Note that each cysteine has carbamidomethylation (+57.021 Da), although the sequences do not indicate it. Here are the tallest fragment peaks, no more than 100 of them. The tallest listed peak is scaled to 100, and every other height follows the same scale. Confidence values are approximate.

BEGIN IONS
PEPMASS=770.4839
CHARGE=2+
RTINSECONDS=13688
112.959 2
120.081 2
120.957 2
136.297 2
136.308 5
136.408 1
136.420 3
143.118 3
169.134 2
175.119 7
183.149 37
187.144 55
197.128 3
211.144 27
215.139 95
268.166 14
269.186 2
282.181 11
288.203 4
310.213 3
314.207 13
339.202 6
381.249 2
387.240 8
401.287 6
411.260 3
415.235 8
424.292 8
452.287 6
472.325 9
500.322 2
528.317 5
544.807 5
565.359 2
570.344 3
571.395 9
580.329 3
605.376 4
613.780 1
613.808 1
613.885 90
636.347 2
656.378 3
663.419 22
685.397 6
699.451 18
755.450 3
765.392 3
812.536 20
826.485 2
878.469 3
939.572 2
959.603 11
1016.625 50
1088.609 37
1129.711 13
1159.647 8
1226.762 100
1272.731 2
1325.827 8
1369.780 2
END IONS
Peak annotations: y1+ 175.119; y2+ 288.203; y3+ 401.287; y4+ 472.325; y5+ 571.395; y6+ 699.451; y7+ 812.536; y8+ 959.603; y9+ 1016.625; y10+ 1129.711; y10++ 565.359; y11+ 1226.762; y11++ 613.885; y12+ 1325.827; y12++ 663.419; b2+ 215.139; b3+ 314.207; b4+ 411.260; y11-NH3++ 605.376; b2-H2O+ 197.128; a2+ 187.144; int PL-CO 183.149; int PL 211.144; int IVP 310.213; int PLGF 415.235; int PLGFL 528.317; int PLGFLQ 656.378; imm(F) 120.081
Top hit: TIVPLGFLQVALLR (very high)
Calculated mass: 1538.9548 Da
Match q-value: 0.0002
Order not fixed by the main ion series: T1-I2
Likely also present: GLPLAPLLEAVGSFR, 2+, precursor 770.45. Ions: b3+ 268.166; b4+ 381.249; b5+ 452.287; y6+ 636.347; y7+ 765.392; y8+ 878.469; y10+ 1088.609; y11+ 1159.647; y12+ 1272.731; y13+ 1369.780

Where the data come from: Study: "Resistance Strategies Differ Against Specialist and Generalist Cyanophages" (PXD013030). The sample: organism: Synechococcus; treatment: cyanophage infection. Proteolysis was carried out with trypsin. Recorded with HCD fragmentation (instrument: Q Exactive).